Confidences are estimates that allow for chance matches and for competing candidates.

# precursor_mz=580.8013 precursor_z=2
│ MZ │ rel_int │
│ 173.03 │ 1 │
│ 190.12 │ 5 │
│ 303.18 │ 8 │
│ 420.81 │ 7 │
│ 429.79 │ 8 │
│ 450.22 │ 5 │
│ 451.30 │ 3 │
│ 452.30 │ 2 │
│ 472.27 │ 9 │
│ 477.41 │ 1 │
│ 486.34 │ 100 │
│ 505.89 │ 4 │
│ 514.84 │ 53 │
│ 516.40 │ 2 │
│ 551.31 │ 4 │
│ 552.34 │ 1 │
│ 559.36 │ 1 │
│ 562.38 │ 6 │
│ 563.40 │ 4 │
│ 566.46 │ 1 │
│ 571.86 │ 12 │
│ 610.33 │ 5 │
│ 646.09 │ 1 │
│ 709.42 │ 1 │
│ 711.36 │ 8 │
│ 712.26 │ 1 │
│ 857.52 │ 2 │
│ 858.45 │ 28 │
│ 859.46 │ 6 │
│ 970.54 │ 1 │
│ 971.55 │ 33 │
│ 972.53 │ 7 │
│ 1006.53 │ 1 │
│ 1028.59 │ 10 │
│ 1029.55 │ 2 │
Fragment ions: 190.12 = y2 | 303.18 = y3 | 450.22 = y4 | 452.30 = b1 | 551.31 = y5 | 552.34 = y5 iso1 | 571.86 = parent-H2O++ | 610.33 = b3 | 711.36 = b4 | 712.26 = b4 iso1 | 858.45 = b5 | 859.46 = b5 iso1 | 971.55 = b6 | 972.53 = b6 iso1 | 1028.59 = b7 | 1029.55 = b7 iso1
Putative IDs:
- [TMTpro]-M[Oxidation]SATFIGN [99%]
Molecular formula: C44[13C]7H82N10[15N]2O16S
Monoisotopic mass: 1159.5868 Da
Share of listed intensity explained: 40%
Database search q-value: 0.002
Precursor neutral mass: 1159.588 Da
Specificity: one end was not made by the enzyme

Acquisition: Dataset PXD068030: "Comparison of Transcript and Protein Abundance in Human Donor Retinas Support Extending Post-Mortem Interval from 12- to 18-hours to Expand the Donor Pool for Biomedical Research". Derived from Homo sapiens. Conditions of this sample: material: retina (macular punch inferior to fovea); mixed in multiplex: post-mortem interval 12 h and 18 h, 7 donors; fraction: high pH fraction 21% acetonitrile. The protease here was trypsin. MS/MS on Orbitrap Eclipse, fragmentation by CID. Fragments were measured at unit resolution, so match them within 0.5 m/z.